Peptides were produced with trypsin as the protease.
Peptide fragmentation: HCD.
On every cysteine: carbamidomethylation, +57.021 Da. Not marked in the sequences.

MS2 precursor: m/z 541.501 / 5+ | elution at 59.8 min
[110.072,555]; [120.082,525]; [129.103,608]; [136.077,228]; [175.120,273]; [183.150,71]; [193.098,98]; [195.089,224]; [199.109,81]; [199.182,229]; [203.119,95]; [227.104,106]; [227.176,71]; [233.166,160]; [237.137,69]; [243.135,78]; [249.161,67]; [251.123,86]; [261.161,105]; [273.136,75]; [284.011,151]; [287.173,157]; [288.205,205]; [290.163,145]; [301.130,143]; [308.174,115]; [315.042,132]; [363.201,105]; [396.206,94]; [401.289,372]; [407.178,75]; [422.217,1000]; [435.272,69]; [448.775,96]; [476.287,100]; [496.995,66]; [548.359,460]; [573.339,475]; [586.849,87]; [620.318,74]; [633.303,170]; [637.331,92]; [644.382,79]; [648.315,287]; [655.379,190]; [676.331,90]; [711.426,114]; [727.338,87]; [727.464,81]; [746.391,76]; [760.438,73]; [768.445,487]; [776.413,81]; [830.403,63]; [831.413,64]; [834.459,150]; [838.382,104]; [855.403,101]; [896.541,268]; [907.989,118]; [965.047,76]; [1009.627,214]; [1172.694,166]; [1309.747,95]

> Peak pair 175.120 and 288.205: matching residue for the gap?
They sit 113.085 apart, and that matches leucine or isoleucine (L/I) (residue mass 113.084).

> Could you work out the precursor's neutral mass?
By the relation M = (m/z − 1.00728) × 5, M is 2702.469 Da.

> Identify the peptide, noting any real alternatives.
HGLNPEKIFMQVHYLKGYFLLR
Conf.: 0.99

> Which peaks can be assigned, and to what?
110.07 (Imm-H); 120.08 (Imm-F); 136.08 (Imm-Y); 175.12 (y1); 195.09 (b2); 199.11 (PE-28 internal); 199.18 (LL-28 internal); 227.10 (PE internal); 227.18 (LL internal); 233.17 (IF-28 internal); 237.14 (VH internal); 261.16 (IF internal); 273.14 (HY-28 internal); 288.21 (y2); 290.16 (b3-18); 301.13 (HY internal); 308.17 (b3); 401.29 (y3); 407.18 (FMQ internal); 422.22 (b4); 448.78 (y7^2+); 548.36 (y4); 586.85 (y9^2+); 620.32 (a6); 648.32 (b6); 655.38 (y10^2+); 711.43 (y5); 746.39 (PEKIFM internal); 768.45 (y6); 776.41 (b7); 834.46 (y13^2+); 896.54 (y7); 1009.63 (y8); 1172.69 (y9); 1309.75 (y10)

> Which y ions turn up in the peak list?
y1, y2, y3, y4, y5, y6, y7, y8, y9, y10 and y13.

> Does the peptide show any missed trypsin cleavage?
Missed cleavage count: 2; located after K7 and K16.